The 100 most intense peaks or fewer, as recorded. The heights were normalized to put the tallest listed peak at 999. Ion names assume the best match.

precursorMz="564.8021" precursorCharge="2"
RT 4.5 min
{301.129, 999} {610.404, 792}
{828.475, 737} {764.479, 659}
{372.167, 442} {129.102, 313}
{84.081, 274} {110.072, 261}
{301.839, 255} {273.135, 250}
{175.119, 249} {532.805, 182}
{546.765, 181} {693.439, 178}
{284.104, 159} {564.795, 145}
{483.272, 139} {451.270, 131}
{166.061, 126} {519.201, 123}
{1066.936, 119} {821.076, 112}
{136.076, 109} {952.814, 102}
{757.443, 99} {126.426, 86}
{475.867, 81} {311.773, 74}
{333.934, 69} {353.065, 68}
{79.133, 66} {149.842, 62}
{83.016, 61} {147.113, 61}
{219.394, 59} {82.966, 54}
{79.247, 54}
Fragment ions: y1 (175.119), y5 (610.404), y6 (757.443), y7 (828.475), y8^2 (483.272), b2 (301.129), b3 (372.167), b4 (519.201), y6-CH4SO (693.439), y7-CH4SO (764.479), y8-CH4SO^2 (451.270), a2 (273.135), prec-CH4SO^2 (532.805), immonium K-NH3 (84.081), immonium H (110.072), immonium Y (136.076)
Best candidate: YHAM(ox)PPLKR (prob. 99%)
Monoisotopic mass: 1127.5910 Da; Precursor mass error: -1.2 ppm; Explained intensity: 71%; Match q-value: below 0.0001; From protein: Structural maintenance of chromosomes protein (SMACR_04013, A0A8S8ZMK8); Residues: 1153-1161; Protein's organism: Sordaria macrospora; Observed mass: 1127.590 Da; Order not fixed by the main ion series: P5-K8

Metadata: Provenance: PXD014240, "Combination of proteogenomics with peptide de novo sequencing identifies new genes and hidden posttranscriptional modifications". The origin of the sample is Sordaria macrospora. Sample conditions: strain: R19027 (wild type); genotype: wild type; genome: PRJNA391581; material: mycelium; time: 7 days; medium: BMM liquid medium; method: trypsin digestion, pH 8. The digest was prepared with trypsin.